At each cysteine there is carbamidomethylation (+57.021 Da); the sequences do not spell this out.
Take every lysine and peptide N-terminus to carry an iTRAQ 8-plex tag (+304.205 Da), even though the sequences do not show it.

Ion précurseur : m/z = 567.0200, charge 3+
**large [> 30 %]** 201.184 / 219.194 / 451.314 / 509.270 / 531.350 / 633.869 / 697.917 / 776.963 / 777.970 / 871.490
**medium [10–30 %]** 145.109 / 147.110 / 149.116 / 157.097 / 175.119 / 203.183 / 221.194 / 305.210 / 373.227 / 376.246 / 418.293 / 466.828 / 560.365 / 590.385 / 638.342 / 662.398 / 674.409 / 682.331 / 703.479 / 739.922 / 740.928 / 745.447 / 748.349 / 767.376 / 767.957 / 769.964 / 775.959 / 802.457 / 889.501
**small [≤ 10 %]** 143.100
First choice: AFDELVLRK, 98%
Elemental formula: C64[13C]14H131N19[15N]2O20; Theoretical neutral mass: 1698.0290 Da; Precursor mass error: +5.4 ppm; Cleavages seen: 4 of 8; From protein: WHEP-TRS domain-containing protein (PTTT1_LOCUS54084, A0A8J9SGU3); Position in protein: 71-79; Protein's organism: Phaeodactylum tricornutum
Annotation: y1 = 451.314 | y5²⁺ = 466.828 | y6²⁺ = 531.350 | y8²⁺ = 662.398 | b1 = 376.246 | b3 = 638.342 | b4 = 767.376 | y2-NH3 = 590.385 | y3-NH3 = 703.479 | intact tag = 305.210

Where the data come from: Taxonomy: Phaeodactylum tricornutum. Recorded for this sample: material: cells. The protease used was trypsin. Run on LTQ Orbitrap Velos.